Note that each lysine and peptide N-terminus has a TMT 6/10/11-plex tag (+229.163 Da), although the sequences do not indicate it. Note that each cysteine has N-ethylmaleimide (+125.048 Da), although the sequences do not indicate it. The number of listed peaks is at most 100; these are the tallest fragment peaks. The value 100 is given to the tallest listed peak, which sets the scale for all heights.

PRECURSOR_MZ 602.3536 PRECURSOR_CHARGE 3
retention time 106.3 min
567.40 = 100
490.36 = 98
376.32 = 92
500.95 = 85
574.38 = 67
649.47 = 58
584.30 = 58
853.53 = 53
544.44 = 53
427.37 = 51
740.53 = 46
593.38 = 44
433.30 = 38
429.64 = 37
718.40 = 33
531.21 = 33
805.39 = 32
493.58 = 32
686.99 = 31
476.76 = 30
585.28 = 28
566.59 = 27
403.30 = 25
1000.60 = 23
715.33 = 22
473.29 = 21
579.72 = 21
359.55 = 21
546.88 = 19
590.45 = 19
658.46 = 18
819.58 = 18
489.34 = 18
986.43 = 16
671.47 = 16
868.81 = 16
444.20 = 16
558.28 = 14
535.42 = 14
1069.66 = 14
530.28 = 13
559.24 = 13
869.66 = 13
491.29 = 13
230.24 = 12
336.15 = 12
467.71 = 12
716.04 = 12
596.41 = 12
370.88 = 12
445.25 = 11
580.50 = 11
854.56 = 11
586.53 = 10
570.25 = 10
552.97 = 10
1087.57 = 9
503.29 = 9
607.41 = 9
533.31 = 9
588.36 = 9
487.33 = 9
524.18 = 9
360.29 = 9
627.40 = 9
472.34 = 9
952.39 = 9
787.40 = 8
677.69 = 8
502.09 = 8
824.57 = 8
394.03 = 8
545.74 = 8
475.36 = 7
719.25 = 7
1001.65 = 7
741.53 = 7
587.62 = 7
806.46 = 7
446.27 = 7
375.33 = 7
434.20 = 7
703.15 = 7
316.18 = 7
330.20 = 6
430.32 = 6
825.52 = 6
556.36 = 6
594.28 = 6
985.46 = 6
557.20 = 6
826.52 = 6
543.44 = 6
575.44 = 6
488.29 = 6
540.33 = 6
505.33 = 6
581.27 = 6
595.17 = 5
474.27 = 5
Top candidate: LVQGILFSCGGK (confidence 0.99)
PTMs: only the fixed ones; Elemental formula: C77[13C]8H139N17[15N]2O21S; Monoisotopic mass: 1804.0323 Da; Error: +3.7 ppm; Explained intensity: 49%; Bond coverage: 8 of 11; Protein match: Long-chain-fatty-acid--CoA ligase 5 (Acsl5, Q8JZR0); Protein positions: 314-325; Neutral mass: 1804.039 Da; Residues the ladder does not order: L1-G4
Labelled peaks:
  490.36 y3
  376.32 y1
  500.95 b7^2
  649.47 b9-H2O^2
  853.53 b6
  544.44 b8^2
  427.37 b6^2
  740.53 b5
  433.30 y2
  718.40 y4
  805.39 y5
  686.99 b10^2
  476.76 y6^2
  403.30 y5^2
  1000.60 b7
  715.33 b11^2
  473.29 y3-NH3
  658.46 b9^2
  535.42 b8-H2O^2
  1069.66 b8-H2O
  491.29 y3 M+1
  596.41 p-H2O^3
  854.56 b6 M+1
  533.31 y7^2
  627.40 b4
  472.34 y3-H2O
  952.39 y6
  787.40 y5-H2O
  719.25 y4 M+1
  1001.65 b7 M+1
  741.53 b5 M+1
  806.46 y5 M+1
  434.20 y2 M+1
  474.27 y3-NH3 M+1

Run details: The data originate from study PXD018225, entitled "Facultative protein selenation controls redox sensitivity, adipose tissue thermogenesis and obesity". Sample species: Mus musculus. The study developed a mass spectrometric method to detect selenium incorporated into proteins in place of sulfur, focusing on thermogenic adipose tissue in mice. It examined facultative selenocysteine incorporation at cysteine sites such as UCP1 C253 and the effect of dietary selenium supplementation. Proteins were digested with trypsin. Instrument used: LTQ Orbitrap Velos. Fragmentation used: CID. Low-resolution MS/MS; allow 0.5 m/z on fragment masses.